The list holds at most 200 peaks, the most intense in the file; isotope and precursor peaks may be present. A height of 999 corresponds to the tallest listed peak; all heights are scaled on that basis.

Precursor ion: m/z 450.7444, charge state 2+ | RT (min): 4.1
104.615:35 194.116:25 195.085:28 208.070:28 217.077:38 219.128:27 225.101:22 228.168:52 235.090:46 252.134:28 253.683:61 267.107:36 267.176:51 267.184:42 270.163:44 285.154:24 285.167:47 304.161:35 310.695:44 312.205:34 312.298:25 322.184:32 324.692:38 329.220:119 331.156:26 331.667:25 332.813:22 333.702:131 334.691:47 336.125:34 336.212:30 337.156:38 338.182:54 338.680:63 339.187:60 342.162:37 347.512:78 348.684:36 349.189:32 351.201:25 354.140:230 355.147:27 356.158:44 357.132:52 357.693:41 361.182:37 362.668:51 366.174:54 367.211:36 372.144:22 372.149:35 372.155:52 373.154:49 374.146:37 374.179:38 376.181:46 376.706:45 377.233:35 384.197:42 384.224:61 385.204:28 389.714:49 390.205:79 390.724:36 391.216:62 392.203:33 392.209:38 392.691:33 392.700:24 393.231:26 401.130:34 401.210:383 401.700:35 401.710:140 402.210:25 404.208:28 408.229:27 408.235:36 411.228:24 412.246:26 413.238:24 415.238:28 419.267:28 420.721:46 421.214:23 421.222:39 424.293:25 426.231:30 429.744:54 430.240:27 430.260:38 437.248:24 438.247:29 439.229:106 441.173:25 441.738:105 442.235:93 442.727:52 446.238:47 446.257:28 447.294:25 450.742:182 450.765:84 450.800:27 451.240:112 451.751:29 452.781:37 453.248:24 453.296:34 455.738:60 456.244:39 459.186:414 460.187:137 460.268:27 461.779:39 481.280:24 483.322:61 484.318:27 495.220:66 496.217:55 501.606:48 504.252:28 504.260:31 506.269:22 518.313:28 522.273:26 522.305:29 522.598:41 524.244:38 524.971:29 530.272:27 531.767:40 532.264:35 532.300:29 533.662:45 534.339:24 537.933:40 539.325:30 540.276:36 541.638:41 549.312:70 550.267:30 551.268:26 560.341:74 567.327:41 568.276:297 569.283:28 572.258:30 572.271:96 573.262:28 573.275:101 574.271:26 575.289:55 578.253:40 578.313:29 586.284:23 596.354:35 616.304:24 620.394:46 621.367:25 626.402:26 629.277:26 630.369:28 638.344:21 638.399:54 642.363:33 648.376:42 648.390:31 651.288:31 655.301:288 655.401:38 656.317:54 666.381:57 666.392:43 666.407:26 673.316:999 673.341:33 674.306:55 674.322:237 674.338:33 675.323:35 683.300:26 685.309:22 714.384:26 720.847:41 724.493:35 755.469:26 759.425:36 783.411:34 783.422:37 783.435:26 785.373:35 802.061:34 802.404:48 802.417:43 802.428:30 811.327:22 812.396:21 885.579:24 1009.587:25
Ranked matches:
#1 VKTISHES (high)
Molecular formula: C38H65N11O14 | Precursor mass error: +3.3 ppm | Explained intensity: 41% | Cleavages seen: 6 of 7 | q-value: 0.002 | Source protein: Endomucin (Emcn, Q9R0H2) | Protein positions: 243-250 | Protein's organism: Mus musculus
Assigned peaks:
* 228.168 = b2
* 235.090 = y2
* 267.107 = HE internal
* 324.692 = b6-18(2+)
* 329.220 = b3
* 333.702 = b6(2+)
* 337.156 = y6(2+)
* 338.182 = ISH internal
* 354.140 = y3-18
* 372.149 = y3
* 389.714 = b7-17(2+)
* 392.209 = y7-18(2+)
* 392.700 = y7-17(2+)
* 401.210 = y7(2+)
* 401.710 = y7(2+) iso1
* 402.210 = y7(2+) iso2
* 424.293 = b4-18
* 439.229 = TISH internal
* 441.173 = y4-18
* 441.738 = precursor-18(2+)
* 442.235 = precursor-18(2+) iso1
* 450.742 = precursor(2+)
* 451.240 = precursor(2+) iso1
* 459.186 = y4
* 460.187 = y4 iso1
* 572.271 = y5
* 638.399 = a6
* 648.376 = b6-18
* 655.301 = y6-18
* 666.392 = b6
* 673.316 = y6
* 674.322 = y6 iso1
* 675.323 = y6 iso2
* 783.411 = y7-18

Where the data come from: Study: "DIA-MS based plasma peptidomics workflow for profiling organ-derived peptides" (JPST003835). Origin (species): Mus musculus. The sample: material: kidney; extract: endogenous peptide extract. Protease treatment was omitted before the peptides were measured. Measurements were performed with timsTOF HT as the instrument.